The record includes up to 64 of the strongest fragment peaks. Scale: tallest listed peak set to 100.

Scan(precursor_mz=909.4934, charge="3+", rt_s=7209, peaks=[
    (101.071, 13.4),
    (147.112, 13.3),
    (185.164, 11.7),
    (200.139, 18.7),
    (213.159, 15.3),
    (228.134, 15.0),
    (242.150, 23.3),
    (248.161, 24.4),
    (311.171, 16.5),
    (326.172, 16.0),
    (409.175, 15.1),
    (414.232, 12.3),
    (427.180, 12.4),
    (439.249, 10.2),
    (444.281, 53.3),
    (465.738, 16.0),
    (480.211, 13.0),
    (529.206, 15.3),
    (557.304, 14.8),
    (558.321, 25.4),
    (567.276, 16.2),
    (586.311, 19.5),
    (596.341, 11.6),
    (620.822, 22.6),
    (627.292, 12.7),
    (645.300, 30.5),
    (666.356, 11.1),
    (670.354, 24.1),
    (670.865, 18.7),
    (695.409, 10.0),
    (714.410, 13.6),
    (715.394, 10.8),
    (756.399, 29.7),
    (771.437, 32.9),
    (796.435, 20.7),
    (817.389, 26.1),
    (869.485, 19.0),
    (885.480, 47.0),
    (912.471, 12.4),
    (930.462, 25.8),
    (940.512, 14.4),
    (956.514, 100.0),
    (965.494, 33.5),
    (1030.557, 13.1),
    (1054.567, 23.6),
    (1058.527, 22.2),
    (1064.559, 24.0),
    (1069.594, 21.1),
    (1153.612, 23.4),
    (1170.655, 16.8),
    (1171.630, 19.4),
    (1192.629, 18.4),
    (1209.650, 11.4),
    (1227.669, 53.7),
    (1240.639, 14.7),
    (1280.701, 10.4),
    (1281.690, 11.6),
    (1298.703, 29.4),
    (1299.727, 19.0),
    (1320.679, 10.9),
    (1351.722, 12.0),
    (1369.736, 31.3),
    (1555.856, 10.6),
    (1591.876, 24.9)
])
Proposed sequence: QC(cam)SLGVTALQLSVAAGTIANGGVNPVTK
Probability: 99%
Runners-up: none
Mods: carbamidomethylation on C2
Chemical formula: C116H200N34O39S
Monoisotopic mass: 2725.4433 Da
Share of listed intensity explained: 59%
Cleavages seen: 18 of 27
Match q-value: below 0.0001
Organism: Bacteroides thetaiotaomicron
Measured neutral mass: 2725.458 Da
Peak assignments: 956.514 y10+ | 1227.669 y13+ | 444.281 y4+ | 885.480 y9+ | 771.437 y8+ | 1369.736 y15+ | 645.300 b6+ | 1298.703 y14+ | 817.389 b8+ | 930.462 b9+ | 558.321 y5+ | 248.161 y2+ | 1153.612 b11-H2O+ | 242.150 int(LQ) | 1058.527 b10+ | 1069.594 y11+ | 1171.630 b11+ | 1170.655 y12+ | 311.171 int(VNP) | 529.206 b5-NH3+ | 1240.639 b12-H2O+ | 714.410 y7+ | 101.071 a1+ | 147.112 y1+ | 627.292 b6-H2O+ | 912.471 b9-H2O+ | 414.232 int(TALQ) | 1351.722 y15-H2O+ | 1281.690 y14-NH3+ | 1209.650 y13-H2O+ | 1555.856 y17+ | 1280.701 y14-H2O+
Apparently also in the isolation window: QVPLDLVNAIGAAPDIGR (2+), giving 228.134 b2+ | 557.304 y5+ | 756.399 y8+ | 869.485 y9+ | 940.512 y10+ | 1054.567 y11+ | 1591.876 y16+

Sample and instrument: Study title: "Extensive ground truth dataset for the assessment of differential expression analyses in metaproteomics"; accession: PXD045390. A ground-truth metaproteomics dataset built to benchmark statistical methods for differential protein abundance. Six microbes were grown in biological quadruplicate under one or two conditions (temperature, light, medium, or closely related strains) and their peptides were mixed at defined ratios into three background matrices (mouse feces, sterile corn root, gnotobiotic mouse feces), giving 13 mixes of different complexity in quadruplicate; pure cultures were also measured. Cleavage enzyme: trypsin. Instrument used: Orbitrap Exploris 480. Fragmentation used: HCD.